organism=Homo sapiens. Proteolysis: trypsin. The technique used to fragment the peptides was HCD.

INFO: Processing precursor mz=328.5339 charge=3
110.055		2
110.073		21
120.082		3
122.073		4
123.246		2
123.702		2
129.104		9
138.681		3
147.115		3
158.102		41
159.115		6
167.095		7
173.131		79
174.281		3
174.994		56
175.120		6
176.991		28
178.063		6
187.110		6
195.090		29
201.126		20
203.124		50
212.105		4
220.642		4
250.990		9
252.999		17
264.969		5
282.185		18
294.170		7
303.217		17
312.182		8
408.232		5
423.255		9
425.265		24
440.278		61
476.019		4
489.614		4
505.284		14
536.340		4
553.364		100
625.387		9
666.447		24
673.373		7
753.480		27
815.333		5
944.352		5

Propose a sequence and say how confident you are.
MVSIIHRK
ID confidence: 99%
Other contenders: none close

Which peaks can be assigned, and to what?
mz,ion
147.115,y1
303.217,y2
440.278,y3
220.642,y3++
553.364,y4
666.447,y5
753.480,y6
129.104,y1-H2O
423.255,y3-NH3
536.340,y4-NH3
203.124,a2
159.115,int VS-CO
173.131,int SI-CO
187.110,int VS
201.126,int SI
294.170,int HR
110.073,Imm-H

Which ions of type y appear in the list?
y1, y2, y3, y4, y5 and y6.

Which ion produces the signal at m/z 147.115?
Peak m/z 147.115 -> y1: the last residue (K), charge 1+.

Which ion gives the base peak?
At m/z 553.364 the ion is y4, which denotes the last 4 residues (IHRK), charge 1+.

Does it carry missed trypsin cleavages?
1 in total, after R7.